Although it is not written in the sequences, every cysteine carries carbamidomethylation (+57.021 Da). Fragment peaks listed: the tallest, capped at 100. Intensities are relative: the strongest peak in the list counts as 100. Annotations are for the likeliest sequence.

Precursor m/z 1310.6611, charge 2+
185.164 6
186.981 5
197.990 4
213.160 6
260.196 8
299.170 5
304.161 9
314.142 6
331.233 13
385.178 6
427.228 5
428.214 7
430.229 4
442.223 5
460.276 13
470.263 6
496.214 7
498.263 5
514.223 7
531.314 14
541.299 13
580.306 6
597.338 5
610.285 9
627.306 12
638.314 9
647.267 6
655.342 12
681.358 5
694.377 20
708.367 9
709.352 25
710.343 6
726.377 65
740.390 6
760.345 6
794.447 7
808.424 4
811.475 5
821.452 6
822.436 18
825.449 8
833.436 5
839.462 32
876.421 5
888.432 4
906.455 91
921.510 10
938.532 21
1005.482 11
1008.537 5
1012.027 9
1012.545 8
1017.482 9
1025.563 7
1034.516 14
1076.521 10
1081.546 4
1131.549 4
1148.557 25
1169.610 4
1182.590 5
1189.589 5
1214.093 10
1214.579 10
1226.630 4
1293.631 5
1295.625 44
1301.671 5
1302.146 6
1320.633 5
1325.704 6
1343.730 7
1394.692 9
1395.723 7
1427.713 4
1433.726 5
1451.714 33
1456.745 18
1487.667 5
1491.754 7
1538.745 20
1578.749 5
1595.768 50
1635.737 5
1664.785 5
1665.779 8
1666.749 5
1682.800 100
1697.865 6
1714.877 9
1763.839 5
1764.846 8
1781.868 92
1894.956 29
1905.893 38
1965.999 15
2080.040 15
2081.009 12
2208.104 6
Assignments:
mz,ion
260.196,y2
331.233,y3
460.276,y4
531.314,y5
694.377,y6
906.455,y8
1034.516,y9
1148.557,y10
1295.625,y11
1394.692,y12
1451.714,y13
1538.745,y14
1595.768,y15
1682.800,y16
1781.868,y17
1894.956,y18
1965.999,y19
2080.040,y20
2208.104,y22
213.160,b2
470.263,b5
541.299,b6
655.342,b7
726.377,b8
839.462,b9
938.532,b10
1025.563,b11
1169.610,b13
1226.630,b14
1325.704,b15
1714.877,b18
1017.482,y9-NH3
1578.749,y15-NH3
1664.785,y16-H2O
1665.779,y16-NH3
1764.846,y17-NH3
638.314,b7-NH3
708.367,b8-H2O
709.352,b8-NH3
821.452,b9-H2O
822.436,b9-NH3
921.510,b10-NH3
1008.537,b11-NH3
185.164,a2
1301.671,precursor-H2O^2+
1302.146,precursor-NH3^2+
299.170,internal NAI
647.267,internal PDYAEA
Candidate: VIEAGANAIVSGSGVFNQPDYAEAIK
Conf.: 0.99
Other possibilities: n/a
Chemical formula: C116H182N30O39 | Intensity explained: 71% | Neutral mass: 2619.308 Da | Stretches of unproven order: V1-I2, E3-A4, P19-D20, I25-K26

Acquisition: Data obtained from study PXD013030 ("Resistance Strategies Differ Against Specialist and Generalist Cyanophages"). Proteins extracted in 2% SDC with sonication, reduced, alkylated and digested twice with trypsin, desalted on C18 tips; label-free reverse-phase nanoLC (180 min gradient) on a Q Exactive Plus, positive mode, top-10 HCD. Sample details: organism: Synechococcus; treatment: uninfected. Protein cleavage by trypsin. Fragmentation used: HCD.